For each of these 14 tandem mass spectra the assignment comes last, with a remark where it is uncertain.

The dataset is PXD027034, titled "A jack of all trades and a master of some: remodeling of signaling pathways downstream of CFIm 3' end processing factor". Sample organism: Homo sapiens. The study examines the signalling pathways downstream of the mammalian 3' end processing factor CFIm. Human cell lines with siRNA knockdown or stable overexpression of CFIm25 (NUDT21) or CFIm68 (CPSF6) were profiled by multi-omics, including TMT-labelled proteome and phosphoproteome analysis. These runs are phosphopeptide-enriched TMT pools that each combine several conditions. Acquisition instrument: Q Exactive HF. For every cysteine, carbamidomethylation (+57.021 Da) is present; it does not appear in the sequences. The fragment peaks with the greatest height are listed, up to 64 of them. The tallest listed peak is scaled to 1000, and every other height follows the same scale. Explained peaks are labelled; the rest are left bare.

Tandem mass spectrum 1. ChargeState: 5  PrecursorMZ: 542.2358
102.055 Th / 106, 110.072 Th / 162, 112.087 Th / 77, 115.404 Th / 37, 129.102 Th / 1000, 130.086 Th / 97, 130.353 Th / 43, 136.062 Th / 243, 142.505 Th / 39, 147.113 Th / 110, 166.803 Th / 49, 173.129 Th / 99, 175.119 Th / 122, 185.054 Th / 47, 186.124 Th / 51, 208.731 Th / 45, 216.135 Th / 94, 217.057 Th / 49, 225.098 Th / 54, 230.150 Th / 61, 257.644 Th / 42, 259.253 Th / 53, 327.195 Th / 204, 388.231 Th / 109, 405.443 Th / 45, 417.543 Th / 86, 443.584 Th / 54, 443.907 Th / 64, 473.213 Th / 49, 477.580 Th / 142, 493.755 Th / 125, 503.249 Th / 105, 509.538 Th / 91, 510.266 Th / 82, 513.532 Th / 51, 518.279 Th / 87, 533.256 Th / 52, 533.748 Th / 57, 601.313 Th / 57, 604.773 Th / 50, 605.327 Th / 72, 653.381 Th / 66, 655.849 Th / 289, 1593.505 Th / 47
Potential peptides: no peptide assigned
Neutral mass: 2706.143 Da

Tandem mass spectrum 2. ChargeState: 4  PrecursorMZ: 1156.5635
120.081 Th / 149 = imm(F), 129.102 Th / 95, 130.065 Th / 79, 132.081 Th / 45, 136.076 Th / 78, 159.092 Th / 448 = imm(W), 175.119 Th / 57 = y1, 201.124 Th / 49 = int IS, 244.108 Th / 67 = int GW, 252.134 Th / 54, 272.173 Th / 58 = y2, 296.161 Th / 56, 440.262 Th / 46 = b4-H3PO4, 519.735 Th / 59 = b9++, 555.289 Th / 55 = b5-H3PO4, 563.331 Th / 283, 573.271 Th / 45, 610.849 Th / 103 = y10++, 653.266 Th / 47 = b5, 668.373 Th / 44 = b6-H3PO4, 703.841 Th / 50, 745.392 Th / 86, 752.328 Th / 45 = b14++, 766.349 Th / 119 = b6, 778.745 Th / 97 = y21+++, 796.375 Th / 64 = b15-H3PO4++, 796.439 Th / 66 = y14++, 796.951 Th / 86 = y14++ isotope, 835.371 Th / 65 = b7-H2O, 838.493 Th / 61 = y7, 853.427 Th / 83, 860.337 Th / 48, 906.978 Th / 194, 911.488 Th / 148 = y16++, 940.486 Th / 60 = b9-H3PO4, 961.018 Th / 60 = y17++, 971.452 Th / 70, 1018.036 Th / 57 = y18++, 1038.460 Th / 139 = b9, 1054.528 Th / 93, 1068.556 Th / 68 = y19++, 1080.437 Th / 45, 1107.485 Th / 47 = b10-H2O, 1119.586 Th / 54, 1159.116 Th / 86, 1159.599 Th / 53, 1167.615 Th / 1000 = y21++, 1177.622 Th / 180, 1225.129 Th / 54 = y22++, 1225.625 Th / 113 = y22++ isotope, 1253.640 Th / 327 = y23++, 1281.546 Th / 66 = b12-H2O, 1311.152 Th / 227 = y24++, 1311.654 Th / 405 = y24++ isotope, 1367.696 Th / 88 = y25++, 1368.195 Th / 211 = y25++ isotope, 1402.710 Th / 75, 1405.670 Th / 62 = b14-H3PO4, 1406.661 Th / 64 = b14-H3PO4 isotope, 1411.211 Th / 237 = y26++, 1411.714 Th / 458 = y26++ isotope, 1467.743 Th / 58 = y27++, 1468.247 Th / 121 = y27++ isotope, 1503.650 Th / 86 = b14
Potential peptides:
- RTLS[Phospho]DISNASSSFGWLSLDGDPTTNVTEGSQVPERPPKPFPR, uncertain
- RT[Phospho]LSDISNASSSFGWLSLDGDPTTNVTEGSQVPERPPKPFPR, uncertain
Localization is not certain.
Neutral mass: 4622.225 Da

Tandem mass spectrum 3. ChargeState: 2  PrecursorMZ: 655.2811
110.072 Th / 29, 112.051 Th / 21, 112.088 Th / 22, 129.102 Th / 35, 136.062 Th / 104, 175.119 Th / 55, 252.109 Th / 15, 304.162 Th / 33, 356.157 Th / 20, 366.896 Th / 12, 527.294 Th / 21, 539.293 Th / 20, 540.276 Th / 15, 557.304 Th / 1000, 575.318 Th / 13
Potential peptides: not identified
Neutral mass: 1308.548 Da

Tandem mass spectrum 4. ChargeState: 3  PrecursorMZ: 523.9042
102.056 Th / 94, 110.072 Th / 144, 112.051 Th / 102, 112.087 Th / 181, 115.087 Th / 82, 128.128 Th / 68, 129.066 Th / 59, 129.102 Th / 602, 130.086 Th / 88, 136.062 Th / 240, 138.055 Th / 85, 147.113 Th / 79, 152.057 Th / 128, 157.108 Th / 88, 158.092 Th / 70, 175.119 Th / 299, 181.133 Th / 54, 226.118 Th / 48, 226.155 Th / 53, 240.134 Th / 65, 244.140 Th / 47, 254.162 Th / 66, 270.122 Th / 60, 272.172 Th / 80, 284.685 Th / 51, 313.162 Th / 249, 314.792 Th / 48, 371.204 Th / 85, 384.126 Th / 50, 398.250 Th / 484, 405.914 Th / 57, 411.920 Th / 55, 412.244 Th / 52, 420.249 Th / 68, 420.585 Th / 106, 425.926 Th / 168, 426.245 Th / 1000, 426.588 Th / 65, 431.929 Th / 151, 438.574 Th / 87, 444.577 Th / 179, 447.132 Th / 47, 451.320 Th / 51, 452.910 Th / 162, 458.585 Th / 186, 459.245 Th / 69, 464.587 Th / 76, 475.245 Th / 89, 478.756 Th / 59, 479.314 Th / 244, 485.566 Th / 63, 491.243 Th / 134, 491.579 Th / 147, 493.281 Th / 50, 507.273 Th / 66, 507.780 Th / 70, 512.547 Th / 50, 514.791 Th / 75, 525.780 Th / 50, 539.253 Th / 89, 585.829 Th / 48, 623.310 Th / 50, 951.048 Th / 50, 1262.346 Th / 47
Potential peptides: not identified
Neutral mass: 1568.691 Da

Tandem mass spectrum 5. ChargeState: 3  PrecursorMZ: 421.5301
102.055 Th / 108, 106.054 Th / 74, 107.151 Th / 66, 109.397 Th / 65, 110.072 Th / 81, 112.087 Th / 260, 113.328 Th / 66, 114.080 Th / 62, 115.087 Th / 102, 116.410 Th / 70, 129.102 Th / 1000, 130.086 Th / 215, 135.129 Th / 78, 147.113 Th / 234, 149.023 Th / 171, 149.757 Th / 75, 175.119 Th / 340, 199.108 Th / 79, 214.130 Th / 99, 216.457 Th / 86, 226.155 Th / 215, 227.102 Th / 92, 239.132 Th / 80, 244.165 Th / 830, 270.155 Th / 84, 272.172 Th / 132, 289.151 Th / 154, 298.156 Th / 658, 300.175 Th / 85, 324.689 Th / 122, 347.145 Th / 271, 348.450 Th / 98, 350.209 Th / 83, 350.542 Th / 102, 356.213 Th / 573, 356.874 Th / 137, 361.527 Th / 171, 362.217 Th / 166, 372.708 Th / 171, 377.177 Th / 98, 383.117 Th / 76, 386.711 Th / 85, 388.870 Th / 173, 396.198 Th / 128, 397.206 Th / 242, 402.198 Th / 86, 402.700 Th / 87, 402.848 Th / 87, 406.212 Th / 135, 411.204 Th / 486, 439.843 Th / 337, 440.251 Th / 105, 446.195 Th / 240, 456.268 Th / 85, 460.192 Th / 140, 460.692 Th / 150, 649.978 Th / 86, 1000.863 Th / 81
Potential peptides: unassigned
Neutral mass: 1261.568 Da

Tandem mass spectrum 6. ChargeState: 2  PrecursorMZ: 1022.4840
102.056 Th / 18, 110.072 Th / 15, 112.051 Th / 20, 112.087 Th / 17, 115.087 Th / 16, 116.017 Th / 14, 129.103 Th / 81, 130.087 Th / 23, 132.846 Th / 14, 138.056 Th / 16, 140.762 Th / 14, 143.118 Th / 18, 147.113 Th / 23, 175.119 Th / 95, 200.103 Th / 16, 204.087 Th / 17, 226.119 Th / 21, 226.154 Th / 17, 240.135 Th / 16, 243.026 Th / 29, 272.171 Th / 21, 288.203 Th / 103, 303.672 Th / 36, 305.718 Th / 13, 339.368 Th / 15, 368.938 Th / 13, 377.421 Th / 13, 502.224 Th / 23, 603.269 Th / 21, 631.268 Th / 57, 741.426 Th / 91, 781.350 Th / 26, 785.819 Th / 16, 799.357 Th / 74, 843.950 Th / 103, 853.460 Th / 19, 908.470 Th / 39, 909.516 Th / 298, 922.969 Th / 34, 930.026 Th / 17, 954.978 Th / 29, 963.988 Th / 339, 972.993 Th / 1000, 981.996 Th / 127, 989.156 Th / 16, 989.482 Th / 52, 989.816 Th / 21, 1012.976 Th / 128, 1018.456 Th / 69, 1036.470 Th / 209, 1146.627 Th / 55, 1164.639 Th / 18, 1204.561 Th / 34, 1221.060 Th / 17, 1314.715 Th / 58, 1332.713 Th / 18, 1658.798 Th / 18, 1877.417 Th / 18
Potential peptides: none found
Neutral mass: 2042.953 Da

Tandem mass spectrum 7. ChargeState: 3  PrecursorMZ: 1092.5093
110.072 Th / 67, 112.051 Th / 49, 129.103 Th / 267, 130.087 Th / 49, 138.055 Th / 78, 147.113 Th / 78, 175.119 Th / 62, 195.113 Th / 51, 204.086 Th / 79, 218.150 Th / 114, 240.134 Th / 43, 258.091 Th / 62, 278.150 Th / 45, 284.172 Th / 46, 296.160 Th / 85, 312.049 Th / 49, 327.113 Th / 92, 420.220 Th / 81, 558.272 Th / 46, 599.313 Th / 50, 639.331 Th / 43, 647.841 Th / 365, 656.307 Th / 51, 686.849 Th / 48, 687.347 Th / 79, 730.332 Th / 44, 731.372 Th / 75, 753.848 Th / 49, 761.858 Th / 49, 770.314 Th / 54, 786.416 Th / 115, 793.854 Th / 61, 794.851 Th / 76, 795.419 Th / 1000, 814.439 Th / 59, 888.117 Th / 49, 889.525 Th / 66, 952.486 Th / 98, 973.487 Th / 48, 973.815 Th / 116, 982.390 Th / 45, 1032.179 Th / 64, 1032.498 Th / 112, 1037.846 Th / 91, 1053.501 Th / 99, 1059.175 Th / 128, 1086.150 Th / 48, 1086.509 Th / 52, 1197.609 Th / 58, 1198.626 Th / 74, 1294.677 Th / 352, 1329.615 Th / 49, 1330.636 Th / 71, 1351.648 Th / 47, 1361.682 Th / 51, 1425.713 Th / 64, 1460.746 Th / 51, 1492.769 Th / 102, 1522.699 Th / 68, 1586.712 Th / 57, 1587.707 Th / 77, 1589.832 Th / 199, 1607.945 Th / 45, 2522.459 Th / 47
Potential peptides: unidentified
Neutral mass: 3274.506 Da

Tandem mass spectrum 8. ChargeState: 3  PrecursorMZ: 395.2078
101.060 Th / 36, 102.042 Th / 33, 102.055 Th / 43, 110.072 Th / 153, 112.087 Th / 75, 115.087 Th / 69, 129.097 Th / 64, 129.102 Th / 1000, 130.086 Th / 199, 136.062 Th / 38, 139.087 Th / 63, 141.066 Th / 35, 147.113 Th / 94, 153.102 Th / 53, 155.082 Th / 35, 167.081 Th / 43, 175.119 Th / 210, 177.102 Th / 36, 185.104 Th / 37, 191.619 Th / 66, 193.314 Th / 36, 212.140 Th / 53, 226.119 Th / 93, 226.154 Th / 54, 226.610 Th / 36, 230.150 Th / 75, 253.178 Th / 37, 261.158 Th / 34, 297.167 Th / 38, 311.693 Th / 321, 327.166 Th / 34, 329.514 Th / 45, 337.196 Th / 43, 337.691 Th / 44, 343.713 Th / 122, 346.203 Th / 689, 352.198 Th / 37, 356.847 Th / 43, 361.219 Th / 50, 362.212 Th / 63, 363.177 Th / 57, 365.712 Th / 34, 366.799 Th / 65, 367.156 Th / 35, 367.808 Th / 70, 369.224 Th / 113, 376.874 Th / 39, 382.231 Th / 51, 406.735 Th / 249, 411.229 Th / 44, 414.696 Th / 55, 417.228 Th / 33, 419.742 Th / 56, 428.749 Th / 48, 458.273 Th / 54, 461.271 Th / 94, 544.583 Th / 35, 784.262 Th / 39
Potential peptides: unknown
Neutral mass: 1182.602 Da

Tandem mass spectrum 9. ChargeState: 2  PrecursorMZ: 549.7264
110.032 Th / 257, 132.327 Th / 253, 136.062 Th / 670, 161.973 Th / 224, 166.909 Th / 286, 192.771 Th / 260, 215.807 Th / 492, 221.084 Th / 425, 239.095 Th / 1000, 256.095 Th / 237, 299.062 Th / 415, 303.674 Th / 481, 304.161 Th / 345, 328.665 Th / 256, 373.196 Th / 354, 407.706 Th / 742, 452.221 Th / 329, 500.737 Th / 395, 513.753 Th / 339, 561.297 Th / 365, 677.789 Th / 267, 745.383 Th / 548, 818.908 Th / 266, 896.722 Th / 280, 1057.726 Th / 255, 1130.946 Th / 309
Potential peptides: not identified
Neutral mass: 1097.438 Da

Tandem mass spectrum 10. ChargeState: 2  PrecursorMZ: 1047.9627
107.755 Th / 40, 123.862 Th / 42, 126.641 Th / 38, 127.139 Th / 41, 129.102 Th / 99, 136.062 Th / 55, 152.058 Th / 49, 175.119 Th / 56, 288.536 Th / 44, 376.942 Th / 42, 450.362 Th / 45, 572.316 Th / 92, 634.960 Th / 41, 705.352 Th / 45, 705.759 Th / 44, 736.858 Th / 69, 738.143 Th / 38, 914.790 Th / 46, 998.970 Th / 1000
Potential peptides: not identified
Neutral mass: 2093.911 Da

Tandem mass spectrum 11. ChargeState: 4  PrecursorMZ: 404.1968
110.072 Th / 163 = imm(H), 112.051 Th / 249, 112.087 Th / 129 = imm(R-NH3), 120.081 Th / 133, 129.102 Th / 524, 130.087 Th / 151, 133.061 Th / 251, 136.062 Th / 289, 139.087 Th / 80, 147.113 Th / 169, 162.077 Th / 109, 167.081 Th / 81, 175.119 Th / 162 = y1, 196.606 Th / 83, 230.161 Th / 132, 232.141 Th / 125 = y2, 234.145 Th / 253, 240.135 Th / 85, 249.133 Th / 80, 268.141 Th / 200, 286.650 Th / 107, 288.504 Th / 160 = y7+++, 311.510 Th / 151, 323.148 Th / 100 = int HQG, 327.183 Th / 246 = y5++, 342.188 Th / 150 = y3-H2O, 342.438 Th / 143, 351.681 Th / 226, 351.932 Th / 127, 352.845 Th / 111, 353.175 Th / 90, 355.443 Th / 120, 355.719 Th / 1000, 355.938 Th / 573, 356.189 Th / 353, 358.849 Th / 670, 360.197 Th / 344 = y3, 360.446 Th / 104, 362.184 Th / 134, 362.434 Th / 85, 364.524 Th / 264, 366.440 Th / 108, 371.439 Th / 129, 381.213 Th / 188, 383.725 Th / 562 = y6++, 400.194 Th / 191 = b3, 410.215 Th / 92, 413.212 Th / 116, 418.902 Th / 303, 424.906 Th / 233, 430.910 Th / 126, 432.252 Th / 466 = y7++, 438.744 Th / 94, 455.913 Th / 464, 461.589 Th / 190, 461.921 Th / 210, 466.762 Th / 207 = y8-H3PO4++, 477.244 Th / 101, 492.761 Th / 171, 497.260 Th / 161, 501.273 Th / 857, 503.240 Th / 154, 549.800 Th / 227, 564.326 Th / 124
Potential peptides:
- DQRPSS[Phospho]PIRHQGR, probable
- DQRPS[Phospho]SPIRHQGR, outside chance
Localization is not certain.
Molecular formula: C62H105N26O23P
Neutral mass: 1612.758 Da

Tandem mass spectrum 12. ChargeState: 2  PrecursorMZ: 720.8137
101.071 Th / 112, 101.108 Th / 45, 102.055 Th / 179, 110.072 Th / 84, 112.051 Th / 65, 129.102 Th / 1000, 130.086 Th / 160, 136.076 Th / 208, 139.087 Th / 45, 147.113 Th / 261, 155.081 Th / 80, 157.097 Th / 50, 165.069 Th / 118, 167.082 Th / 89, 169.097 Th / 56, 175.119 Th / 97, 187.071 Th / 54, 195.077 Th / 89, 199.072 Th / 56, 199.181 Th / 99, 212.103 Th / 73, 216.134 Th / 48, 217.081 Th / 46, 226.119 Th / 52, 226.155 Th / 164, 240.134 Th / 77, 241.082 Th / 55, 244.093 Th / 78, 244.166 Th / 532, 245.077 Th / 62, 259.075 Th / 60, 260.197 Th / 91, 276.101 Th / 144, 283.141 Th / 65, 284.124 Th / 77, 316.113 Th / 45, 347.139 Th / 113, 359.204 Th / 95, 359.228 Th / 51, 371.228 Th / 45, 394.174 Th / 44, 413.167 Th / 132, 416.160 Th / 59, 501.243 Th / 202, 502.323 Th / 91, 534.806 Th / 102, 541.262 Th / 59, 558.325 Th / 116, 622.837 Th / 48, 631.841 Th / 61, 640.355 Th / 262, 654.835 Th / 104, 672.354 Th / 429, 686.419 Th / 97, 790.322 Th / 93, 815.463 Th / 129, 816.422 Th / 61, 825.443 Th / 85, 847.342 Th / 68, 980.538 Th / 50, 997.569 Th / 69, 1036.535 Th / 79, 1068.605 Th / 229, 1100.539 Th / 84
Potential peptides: no confident match
Neutral mass: 1439.613 Da

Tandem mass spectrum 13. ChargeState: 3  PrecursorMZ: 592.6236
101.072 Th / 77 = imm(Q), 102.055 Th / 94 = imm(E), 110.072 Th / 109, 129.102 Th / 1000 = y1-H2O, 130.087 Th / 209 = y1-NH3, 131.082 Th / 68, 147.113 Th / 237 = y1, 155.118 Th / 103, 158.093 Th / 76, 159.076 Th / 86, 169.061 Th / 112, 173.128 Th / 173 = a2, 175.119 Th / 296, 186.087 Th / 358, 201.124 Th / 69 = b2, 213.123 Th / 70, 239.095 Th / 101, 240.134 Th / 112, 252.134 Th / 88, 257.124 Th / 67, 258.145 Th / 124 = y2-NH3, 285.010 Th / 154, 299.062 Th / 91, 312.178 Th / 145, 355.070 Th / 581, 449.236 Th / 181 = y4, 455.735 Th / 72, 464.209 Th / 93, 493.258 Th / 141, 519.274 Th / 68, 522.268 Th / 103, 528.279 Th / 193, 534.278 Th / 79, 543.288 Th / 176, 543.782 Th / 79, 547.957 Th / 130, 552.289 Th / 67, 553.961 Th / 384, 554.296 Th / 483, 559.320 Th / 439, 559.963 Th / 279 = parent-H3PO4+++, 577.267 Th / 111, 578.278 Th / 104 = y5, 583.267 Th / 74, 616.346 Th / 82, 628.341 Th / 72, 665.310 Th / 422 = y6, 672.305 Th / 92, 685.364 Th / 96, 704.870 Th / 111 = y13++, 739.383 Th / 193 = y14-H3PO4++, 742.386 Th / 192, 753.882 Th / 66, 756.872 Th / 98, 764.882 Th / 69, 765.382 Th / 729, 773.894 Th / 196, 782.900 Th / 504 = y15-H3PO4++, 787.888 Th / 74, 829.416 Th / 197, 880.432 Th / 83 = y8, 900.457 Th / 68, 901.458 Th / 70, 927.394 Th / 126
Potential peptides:
- LSS[Phospho]LRASTSKSESSQK, uncertain
- LSSLRAS[Phospho]TSKSESSQK, outside chance
- LSSLRAST[Phospho]SKSESSQK, outside chance
- LSSLRASTS[Phospho]KSESSQK, outside chance
Localization is not certain.
Neutral mass: 1774.849 Da

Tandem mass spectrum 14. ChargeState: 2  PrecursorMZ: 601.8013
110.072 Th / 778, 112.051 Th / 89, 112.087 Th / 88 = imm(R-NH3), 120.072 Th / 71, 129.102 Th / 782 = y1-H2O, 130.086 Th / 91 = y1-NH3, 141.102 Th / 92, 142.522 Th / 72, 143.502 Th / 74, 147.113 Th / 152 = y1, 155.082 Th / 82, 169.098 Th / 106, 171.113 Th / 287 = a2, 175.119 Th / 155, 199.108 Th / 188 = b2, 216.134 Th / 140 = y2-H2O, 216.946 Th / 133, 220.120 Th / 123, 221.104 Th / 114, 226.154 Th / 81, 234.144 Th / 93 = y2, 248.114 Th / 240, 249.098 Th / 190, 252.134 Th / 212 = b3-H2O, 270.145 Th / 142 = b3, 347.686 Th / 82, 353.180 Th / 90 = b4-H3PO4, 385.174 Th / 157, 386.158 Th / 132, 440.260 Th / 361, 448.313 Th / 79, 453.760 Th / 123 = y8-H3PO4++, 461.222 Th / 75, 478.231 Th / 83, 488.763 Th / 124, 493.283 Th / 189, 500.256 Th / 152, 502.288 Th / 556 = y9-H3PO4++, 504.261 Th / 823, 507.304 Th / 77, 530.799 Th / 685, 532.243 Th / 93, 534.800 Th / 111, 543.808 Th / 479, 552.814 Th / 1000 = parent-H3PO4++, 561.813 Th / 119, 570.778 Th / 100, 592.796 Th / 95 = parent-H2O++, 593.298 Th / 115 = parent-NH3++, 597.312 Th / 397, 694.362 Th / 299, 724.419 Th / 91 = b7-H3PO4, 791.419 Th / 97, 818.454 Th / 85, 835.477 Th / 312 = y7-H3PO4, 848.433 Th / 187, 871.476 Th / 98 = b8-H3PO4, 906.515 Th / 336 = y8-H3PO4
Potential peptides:
- TPAT[Phospho]KRSFSK, uncertain
- TPATKRS[Phospho]FSK, uncertain
- TPATKRSFS[Phospho]K, outside chance
Localization is not certain.
Neutral mass: 1201.588 Da